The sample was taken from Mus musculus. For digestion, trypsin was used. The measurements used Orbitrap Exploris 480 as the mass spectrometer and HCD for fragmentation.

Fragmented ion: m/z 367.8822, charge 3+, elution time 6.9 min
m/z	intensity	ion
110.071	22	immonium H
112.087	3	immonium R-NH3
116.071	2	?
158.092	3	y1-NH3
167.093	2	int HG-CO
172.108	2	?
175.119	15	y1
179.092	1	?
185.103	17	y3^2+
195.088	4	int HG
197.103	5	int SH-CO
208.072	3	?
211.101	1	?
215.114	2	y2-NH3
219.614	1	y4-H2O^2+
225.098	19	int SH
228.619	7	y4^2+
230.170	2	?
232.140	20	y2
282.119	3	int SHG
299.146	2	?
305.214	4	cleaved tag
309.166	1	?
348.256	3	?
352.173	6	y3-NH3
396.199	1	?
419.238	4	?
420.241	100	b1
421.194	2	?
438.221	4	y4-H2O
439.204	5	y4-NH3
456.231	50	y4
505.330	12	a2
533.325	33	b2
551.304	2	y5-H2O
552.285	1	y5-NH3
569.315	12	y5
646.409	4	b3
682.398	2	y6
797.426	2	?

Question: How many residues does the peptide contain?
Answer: 7 residues.

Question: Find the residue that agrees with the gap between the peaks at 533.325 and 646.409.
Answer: The gap is 113.084, which matches leucine or isoleucine (L/I), residue mass 113.084.

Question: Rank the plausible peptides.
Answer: [+304.2071]-DILSHGR
Confidence in the match: 99%

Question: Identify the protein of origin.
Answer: Chromodomain-helicase-DNA-binding protein 7 (Chd7, A2AJK6), residues 1613 to 1619 (not unique: other genes encoding it, 1).

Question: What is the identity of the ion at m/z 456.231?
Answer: The peak at m/z 456.231 is y4: the last 4 residues (SHGR), charge 1+.